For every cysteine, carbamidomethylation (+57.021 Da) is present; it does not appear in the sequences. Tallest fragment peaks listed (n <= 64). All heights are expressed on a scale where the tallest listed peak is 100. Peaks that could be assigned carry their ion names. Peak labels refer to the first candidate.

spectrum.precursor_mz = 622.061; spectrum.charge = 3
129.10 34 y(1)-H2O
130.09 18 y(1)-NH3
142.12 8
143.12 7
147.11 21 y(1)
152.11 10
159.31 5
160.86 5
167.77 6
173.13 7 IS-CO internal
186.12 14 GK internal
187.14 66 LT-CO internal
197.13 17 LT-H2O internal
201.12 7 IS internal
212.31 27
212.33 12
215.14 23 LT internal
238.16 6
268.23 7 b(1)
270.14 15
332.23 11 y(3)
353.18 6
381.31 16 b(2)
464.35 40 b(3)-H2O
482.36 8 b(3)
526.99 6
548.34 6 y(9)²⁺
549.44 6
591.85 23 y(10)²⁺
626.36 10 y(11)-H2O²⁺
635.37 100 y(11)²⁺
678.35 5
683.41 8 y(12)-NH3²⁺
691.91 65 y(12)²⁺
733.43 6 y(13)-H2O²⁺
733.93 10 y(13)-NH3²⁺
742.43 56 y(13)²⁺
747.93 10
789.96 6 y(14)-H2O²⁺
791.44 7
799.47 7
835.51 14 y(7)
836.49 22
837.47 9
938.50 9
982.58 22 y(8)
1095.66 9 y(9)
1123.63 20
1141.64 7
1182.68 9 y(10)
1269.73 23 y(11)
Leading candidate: (myr)-GLTISSLFSRLFGKK, 85%
Elemental formula: C91H154N20O21
Source protein: ADP-ribosylation factor 4 (ARF4, P18085)
Protein positions: 2-16
Species: Homo sapiens
Neutral mass: 1863.161 Da

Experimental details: The sample was obtained from Homo sapiens. Experimental condition: strain: SGBS; material: differentiating adipocytes (cells); treatment: adipogenic differentiation; extract: acetyl-lysine immunoaffinity enriched peptides. The proteins underwent trypsin digestion. Data acquired on Q Exactive HF.